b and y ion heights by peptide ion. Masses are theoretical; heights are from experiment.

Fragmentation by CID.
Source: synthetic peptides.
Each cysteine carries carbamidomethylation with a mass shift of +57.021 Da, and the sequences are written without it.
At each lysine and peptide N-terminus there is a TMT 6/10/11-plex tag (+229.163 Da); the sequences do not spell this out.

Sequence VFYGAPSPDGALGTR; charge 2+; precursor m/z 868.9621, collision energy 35
329.239	26	b(1)
333.188	2	y(3)
517.309	2	y(5)
574.331	2	y(6)
639.370	34	b(3)
689.358	2	y(7)
696.392	43	b(4)
767.429	100	b(5)
786.410	10	y(8)
873.442	2	y(9)
951.514	15	b(7)
970.495	86	y(10)
1041.532	14	y(11)
1098.554	49	y(12)
1163.593	92	b(9)
1220.615	2	b(10)
1261.617	31	y(13)
1291.652	7	b(11)
1404.736	6	b(12)
1408.686	52	y(14)
1461.758	2	b(13)
1562.805	5	b(14)

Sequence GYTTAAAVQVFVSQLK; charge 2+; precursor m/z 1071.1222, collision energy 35
376.276	24	y(1)
450.255	13	b(2)
489.360	20	y(2)
551.303	18	b(3)
617.418	13	y(3)
652.350	30	b(4)
704.450	64	y(4)
723.387	55	b(5)
794.425	78	b(6)
795.974	2	y(13)^2+
803.519	32	y(5)
865.462	100	b(7)
950.587	76	y(6)
964.530	93	b(8)
1049.656	52	y(7)
1092.589	48	b(9)
1177.714	71	y(8)
1191.657	57	b(10)
1276.783	50	y(9)
1338.725	31	b(11)
1347.820	48	y(10)
1418.857	37	y(11)
1437.794	31	b(12)
1489.894	19	y(12)
1524.826	6	b(13)
1590.942	12	y(13)
1652.885	5	b(14)
1691.989	8	y(14)
1765.969	12	b(15)
1855.053	2	y(15)

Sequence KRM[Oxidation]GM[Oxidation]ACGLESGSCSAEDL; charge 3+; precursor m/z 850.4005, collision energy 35
663.348	11	b(7)^2+
691.859	5	b(8)^2+
694.271	5	y(6)
748.401	53	b(9)^2+
781.303	74	y(7)
812.922	100	b(10)^2+
856.438	11	b(11)^2+
884.949	21	b(12)^2+
925.357	16	y(9)
928.465	37	b(13)^2+
1008.480	21	b(14)^2+
1051.996	32	b(15)^2+
1054.399	5	y(10)
1087.515	74	b(16)^2+
1152.036	63	b(17)^2+
1209.550	26	b(18)^2+